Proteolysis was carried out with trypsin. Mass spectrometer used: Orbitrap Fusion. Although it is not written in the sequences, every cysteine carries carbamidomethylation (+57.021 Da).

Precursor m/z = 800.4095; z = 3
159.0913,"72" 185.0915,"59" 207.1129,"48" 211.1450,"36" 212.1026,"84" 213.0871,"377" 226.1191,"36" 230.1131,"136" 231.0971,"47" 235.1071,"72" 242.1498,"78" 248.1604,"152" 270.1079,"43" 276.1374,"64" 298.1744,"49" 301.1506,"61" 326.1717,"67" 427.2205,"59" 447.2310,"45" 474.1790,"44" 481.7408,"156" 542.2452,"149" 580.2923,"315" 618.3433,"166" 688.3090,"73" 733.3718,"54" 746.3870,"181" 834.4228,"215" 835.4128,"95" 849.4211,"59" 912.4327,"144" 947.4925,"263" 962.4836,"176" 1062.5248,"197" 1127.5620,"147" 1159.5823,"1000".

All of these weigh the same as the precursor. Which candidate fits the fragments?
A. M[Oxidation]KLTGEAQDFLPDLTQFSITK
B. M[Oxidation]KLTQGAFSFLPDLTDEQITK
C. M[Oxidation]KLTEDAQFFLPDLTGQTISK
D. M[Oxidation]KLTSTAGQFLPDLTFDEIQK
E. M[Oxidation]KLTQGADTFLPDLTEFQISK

Answer: B
Matching the b and y ions to the spectrum gives 3 for A, 12 for B, 2 for C, 2 for D and 3 for E.

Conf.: almost certain, 99%
What each peak is: y(2)+ at 248.1604, y(5)+ at 618.3433, y(6)+ at 733.3718, y(7)+ at 834.4228, y(8)+ at 947.4925, y(9)+ at 1062.5248, y(10)+ at 1159.5823, y(10)++ at 580.2923, b(2)+ at 276.1374, b(7)+ at 746.3870, b(8)++ at 447.2310, b(10)+ at 1127.5620, b(5)-NH3++ at 301.1506, b(9)-H2O+ at 962.4836, b(9)-H2O++ at 481.7408, int. PD-CO at 185.0915, int. FS-CO at 207.1129, int. LP at 211.1450, int. TQ-H2O at 212.1026, int. PD at 213.0871, int. TQ at 230.1131, int. FS at 235.1071, int. QI at 242.1498, int. LPD at 326.1717, int. PDLT at 427.2205, int. TDEQ at 474.1790, int. PDLTD at 542.2452